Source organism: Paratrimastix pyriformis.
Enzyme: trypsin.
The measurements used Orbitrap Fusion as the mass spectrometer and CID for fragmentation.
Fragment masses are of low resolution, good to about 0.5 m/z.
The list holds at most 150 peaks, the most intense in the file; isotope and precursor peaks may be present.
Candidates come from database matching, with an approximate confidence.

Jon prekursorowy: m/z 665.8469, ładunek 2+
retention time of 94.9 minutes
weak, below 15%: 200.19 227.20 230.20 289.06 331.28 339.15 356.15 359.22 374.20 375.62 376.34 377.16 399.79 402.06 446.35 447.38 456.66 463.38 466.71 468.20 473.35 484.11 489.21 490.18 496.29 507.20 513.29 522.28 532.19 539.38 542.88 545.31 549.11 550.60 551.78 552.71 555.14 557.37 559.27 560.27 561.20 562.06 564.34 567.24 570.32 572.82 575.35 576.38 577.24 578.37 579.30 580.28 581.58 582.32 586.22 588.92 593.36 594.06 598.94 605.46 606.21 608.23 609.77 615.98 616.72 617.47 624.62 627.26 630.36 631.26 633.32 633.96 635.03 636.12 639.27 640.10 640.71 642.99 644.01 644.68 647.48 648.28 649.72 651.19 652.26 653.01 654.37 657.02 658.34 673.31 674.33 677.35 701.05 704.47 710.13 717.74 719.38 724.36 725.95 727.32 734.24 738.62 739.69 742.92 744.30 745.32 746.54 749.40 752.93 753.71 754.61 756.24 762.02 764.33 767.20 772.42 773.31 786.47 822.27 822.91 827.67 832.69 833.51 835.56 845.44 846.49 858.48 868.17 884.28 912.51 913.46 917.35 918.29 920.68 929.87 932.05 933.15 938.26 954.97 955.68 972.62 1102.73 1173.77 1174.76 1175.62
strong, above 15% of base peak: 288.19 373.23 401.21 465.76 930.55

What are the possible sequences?
- [Acetyl]-MNIPEEQAK[TMT6plex] | 99%

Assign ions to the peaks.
{"288.19": "b2", "373.23": "a3", "376.34": "y1", "377.16": "y1 iso1", "401.21": "b3", "402.06": "b3 iso1", "447.38": "y2", "465.76": "y6²⁺", "522.28": "y7²⁺", "575.35": "y3", "576.38": "y3 iso1", "579.30": "y8²⁺", "657.02": "precursor-H2O²⁺", "704.47": "y4", "756.24": "b6", "833.51": "y5", "912.51": "y6-H2O", "913.46": "y6-H2O iso1", "930.55": "y6"}

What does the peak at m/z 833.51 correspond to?
The annotation at m/z 833.51 is y5, which stands for the last 5 residues (EEQAK), charge 1+.

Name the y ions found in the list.
y1, y2, y3, y4, y5, y6, y7 and y8.

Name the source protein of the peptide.
Autophagy-related protein 18 (PAPYR_7472, A0ABQ8UK71), residues 1 to 9.

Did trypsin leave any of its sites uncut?
Missed cleavages: none.